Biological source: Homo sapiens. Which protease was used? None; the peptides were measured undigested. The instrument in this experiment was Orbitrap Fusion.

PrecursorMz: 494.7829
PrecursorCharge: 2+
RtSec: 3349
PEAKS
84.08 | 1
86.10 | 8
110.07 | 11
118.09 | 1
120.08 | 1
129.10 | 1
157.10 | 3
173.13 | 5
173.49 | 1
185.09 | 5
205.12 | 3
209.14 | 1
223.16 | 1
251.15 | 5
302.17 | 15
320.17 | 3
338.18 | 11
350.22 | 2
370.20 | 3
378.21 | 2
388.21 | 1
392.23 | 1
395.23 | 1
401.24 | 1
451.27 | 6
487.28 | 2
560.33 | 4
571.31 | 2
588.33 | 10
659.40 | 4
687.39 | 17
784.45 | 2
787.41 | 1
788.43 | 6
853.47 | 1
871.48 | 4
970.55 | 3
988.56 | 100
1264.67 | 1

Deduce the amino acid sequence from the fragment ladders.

Since the precursor at m/z 494.7829 has charge 2+, its neutral mass is 987.551 Da.

The y-ion series, read from the C-terminus, with a start of 19.018 (water plus a proton):
y1 118.09: +99.07 = V
y2 205.12: +87.03 = S
y3 302.17: +97.05 = P
y4 401.24: +99.07 = V
Step from the last y ion to MH+: 587.32 = an unread stretch

b ladder as read from the N-terminus, with a proton (1.007) as the base:
b ion 338.18: +337.17 = an unread stretch
b ion 451.27: +113.09 = L/I
b ion 588.33: +137.06 = H
b ion 687.39: +99.06 = V
b ion 784.45: +97.06 = P
b ion 871.48: +87.03 = S
Spacing between the final b ion and MH+ minus water: 99.07 = V

Sequence with mass gaps: [337.17]LHVPSV. Leu and Ile weigh the same, so both are written L.

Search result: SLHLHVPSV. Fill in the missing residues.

- SLH: calculated 337.175, observed 337.17
The whole peptide comes to 987.550 Da, against 987.551 measured.

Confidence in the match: high, 99%
Annotation:
Imm-L/I	86.10
Imm-H	110.07
y1	118.09
int(PS-CO)	157.10
a2	173.13
int(PS)	185.09
y2	205.12
int(LH-CO)	223.16
int(LH)	251.15
y3	302.17
b3-H2O	320.17
b3	338.18
int(LHV)	350.22
int(HLH)	388.21
y4	401.24
b4	451.27
int(HLHV)	487.28
a5	560.33
b5	588.33
a6	659.40
b6	687.39
b7	784.45
b8-H2O	853.47
b8	871.48
precursor	988.56